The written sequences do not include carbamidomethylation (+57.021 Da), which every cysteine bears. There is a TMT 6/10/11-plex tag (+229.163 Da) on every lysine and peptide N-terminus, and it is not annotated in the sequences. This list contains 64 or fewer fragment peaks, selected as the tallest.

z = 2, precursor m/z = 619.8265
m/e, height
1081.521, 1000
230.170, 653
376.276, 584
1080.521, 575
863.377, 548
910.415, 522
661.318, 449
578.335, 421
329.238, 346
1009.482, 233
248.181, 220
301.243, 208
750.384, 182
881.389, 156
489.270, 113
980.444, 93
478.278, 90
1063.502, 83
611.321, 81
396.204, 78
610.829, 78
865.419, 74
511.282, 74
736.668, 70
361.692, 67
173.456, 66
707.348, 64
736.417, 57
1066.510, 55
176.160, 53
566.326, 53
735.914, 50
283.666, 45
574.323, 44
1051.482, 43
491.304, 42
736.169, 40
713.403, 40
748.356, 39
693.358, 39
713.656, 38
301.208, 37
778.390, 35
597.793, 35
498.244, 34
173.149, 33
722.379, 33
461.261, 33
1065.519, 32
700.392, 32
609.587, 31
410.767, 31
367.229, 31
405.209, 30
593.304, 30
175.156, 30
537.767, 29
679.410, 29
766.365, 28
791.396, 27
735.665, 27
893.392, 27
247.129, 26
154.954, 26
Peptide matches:
#1 VCGDSDK (0.99)
Formula: C45[13C]8H89N11[15N]2O18S | Precursor mass error: +0.5 ppm | Share of listed intensity explained: 49% | Cleavages seen: 6 of 6 | Protein match: T-complex protein 1 subunit zeta (CCT6A, P40227) | Taxon: Homo sapiens | Order not shown by the fragments: none
Explained peaks: intact tag = 230.170, a1 = 301.243, b1 = 329.238, y1 = 376.276, b2 = 489.270, y2 = 491.304, y3 = 578.335, b4 = 661.318, y4 = 693.358, b5 = 748.356, y5 = 750.384, b6 = 863.377, y6-17 = 893.392, y6 = 910.415

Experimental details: Species of origin: Homo sapiens. Sample details: material: sperm from semen; clinical group: normal. The sample was digested using trypsin. Fragmentation was carried out by HCD, with Orbitrap Fusion as the instrument.